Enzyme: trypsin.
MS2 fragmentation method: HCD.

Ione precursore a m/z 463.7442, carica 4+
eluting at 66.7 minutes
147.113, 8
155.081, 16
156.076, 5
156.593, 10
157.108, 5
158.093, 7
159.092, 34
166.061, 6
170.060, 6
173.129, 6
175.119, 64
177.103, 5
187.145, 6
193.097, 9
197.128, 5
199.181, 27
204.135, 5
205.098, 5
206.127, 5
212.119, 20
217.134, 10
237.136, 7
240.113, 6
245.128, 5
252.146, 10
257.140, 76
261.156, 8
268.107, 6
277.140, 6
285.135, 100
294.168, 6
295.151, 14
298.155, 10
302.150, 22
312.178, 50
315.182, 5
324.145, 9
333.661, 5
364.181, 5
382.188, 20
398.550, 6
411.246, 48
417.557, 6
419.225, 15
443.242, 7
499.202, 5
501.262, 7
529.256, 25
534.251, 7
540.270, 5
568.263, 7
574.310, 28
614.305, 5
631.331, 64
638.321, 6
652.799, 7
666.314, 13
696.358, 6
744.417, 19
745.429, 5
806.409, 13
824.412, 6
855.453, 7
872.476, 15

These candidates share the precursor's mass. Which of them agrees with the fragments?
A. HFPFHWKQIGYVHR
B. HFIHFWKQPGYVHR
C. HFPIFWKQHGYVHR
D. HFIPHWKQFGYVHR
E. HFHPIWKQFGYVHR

Best fit: A

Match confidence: firm, 99%
Peak identities: 156.593 = y2^2; 157.108 = y1-H2O; 158.093 = y1-NH3; 159.092 = imm. W; 175.119 = y1; 206.127 = y3^2; 217.134 = int FP-CO; 237.136 = int VH; 245.128 = int FP; 257.140 = a2; 285.135 = b2; 294.168 = y2-H2O; 295.151 = y2-NH3; 312.178 = y2; 315.182 = int WK; 324.145 = int HW; 333.661 = b5^2; 364.181 = b3-H2O; 382.188 = b3; 411.246 = y3; 443.242 = int WKQ; 501.262 = a4; 529.256 = b4; 568.263 = int PFHW; 574.310 = y4; 614.305 = y5-NH3; 631.331 = y5; 638.321 = a5; 666.314 = b5; 696.358 = int PFHWK; 744.417 = y6; 855.453 = y7-NH3; 872.476 = y7